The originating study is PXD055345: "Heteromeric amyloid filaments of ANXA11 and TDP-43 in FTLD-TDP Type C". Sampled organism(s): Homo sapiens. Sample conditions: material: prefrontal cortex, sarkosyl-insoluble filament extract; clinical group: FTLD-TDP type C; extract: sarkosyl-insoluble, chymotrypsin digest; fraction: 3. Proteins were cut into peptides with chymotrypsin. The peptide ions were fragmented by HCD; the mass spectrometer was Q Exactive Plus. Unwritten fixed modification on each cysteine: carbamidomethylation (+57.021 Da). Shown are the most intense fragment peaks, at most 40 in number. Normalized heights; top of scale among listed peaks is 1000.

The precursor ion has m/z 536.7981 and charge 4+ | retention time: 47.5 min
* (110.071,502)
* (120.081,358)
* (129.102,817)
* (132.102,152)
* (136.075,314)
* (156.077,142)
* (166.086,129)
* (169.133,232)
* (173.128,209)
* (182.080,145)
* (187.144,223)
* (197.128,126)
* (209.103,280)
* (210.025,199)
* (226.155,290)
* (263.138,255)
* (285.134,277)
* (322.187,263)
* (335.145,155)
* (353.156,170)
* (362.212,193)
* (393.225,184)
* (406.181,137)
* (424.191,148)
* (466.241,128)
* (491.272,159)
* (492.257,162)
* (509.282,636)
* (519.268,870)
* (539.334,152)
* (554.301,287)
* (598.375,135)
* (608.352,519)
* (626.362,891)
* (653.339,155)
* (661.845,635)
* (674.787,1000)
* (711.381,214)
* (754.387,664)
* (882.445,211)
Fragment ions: [(182.080, "y1"), (754.387, "y6"), (882.445, "y7"), (554.301, "y9²⁺"), (661.845, "y12²⁺"), (711.381, "y13²⁺"), (539.334, "b5"), (626.362, "b6"), (362.212, "b7²⁺"), (653.339, "y12-NH3²⁺"), (197.128, "b2-H2O"), (608.352, "b6-H2O"), (187.144, "a2"), (136.075, "Y immonium")]
Putative peptide: TIRPASPVAGSPKQPVRGYY - 0.90
Chemical formula: C97H154N28O27
Theoretical neutral mass: 2143.1538 Da
Mass error: +4.4 ppm
Bonds covered: 8 of 19
Source protein: Bifunctional coenzyme A synthase (COASY, Q13057)
Neutral mass: 2143.163 Da
Peptide ends: one end was not made by the enzyme
Residues the ladder does not order: T1-A5, A9-S11, P12-K13, P15-Y19